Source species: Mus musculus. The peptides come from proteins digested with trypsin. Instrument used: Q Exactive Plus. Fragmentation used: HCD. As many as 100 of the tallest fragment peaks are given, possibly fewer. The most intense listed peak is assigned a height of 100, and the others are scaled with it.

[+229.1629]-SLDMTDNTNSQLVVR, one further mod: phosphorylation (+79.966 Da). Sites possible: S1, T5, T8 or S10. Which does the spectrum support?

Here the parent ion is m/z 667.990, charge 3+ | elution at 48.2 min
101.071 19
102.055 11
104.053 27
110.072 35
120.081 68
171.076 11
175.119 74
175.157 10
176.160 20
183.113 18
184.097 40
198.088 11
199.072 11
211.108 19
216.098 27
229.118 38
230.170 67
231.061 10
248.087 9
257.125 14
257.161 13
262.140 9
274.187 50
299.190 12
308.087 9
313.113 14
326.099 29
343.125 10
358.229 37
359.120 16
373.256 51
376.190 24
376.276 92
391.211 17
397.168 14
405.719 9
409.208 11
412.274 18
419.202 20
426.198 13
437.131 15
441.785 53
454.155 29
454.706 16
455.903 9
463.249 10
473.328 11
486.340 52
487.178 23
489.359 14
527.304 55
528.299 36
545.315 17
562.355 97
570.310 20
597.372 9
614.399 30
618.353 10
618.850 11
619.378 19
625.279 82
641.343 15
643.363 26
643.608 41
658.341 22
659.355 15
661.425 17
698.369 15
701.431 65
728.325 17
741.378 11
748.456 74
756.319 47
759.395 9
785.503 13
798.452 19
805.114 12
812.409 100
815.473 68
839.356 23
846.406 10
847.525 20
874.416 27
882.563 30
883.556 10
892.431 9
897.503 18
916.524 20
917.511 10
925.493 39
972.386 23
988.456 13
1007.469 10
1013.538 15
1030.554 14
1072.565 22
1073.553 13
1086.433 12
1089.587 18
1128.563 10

With the modification at S1, the peptide reads [+229.1629]-S[+79.9663]LDMTDNTNSQLVVR. The observation of b1+ at 397.168, b3+ at 625.279 and b4+ at 756.319 is consistent with S1 and inconsistent with T5. The observation of b3+ at 625.279, b4+ at 756.319 and b6+ at 972.386 is consistent with S1 and inconsistent with T8. The ions b3+ at 625.279, y6+ at 701.431 and y7+ at 815.473 fit S1 and not S10.

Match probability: 99%
Peaks accounted for:
m/z 101.071: imm Q
m/z 104.053: imm M
m/z 175.119: y1+
m/z 230.170: whole tag
m/z 257.161: y2-NH3+
m/z 274.187: y2+
m/z 299.190: y5-NH3++
m/z 373.256: y3+
m/z 397.168: b1+
m/z 412.274: b2-H3PO4+
m/z 486.340: y4+
m/z 527.304: b3-H3PO4+
m/z 597.372: y5-NH3+
m/z 614.399: y5+
m/z 625.279: b3+
m/z 658.341: b4-H3PO4+
m/z 701.431: y6+
m/z 728.325: a4+
m/z 756.319: b4+
m/z 759.395: b5-H3PO4+
m/z 798.452: y7-NH3+
m/z 815.473: y7+
m/z 839.356: b5-H2O+
m/z 874.416: b6-H3PO4+
m/z 916.524: y8+
m/z 972.386: b6+
m/z 988.456: b7-H3PO4+
m/z 1013.538: y9-NH3+
m/z 1030.554: y9+
m/z 1086.433: b7+
m/z 1128.563: y10-NH3+